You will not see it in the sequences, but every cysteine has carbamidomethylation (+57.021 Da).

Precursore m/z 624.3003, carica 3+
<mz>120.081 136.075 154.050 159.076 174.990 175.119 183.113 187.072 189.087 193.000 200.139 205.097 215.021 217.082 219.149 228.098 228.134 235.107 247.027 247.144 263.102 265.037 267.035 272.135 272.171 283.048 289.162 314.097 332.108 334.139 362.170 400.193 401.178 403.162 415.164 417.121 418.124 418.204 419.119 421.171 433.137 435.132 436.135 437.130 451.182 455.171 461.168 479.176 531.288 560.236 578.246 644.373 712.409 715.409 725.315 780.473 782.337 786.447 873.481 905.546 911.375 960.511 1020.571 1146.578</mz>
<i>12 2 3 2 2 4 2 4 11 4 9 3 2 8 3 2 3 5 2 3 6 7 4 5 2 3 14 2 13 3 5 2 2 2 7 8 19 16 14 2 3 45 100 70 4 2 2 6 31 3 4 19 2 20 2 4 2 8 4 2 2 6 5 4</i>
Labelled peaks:
175.119: y1 +R
289.162: y2 +N
418.204: y3 +E
531.288: y4 +L
644.373: y5 +L
715.409: y6 +A
786.447: y7 +A
873.481: y8 +S
960.511: y9 +S
1146.578: y11 +GE
217.082: b2 +SE
332.108: b3 +D
479.176: b4 +F
578.246: b5 +V
725.315: b6 +F
782.337: b7 +G
911.375: b8 +E
272.135: y2-NH3
400.193: y3-H2O
401.178: y3-NH3
314.097: b3-H2O
461.168: b4-H2O
560.236: b5-H2O
189.087: a2
451.182: a4
334.139: int(FGE)
362.170: int(DFV)
421.171: int(FGES)
120.081: F immonium
Interpretation: SEDFVFGESSAALLENR (confidence 0.99)
Modifications: none
Molecular formula: C81H123N21O30
Calculated mass: 1869.8745 Da
Precursor error: +2.5 ppm
Matched intensity: 37%
Backbone bonds with an ion: 15 of 16
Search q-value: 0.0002
Protein: Dolichyl-diphosphooligosaccharide--protein glycosyltransferase subunit WBP1 (WBP1, P33767)
Protein positions: 169-185
Precursor neutral mass: 1869.879 Da
Order taken from the database: S1-E2

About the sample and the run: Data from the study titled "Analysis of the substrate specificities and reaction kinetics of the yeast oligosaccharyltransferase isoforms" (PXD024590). The analysed material came from Saccharomyces cerevisiae. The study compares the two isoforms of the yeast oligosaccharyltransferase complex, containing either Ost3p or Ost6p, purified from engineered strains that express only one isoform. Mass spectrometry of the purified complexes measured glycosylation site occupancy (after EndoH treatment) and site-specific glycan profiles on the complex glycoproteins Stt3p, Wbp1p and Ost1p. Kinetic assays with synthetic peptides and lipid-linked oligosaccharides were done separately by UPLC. The sample: strain: BY4742 derivative; material: purified oligosaccharyltransferase complex; genotype: OST3 complex only (ost6 deletion, OST3 overexpression, OST4-1D4 tag); extract: tryptic peptides, EndoH deglycosylated. Proteins were subjected to digestion with trypsin. Spectra from Q Exactive, fragmentation method HCD.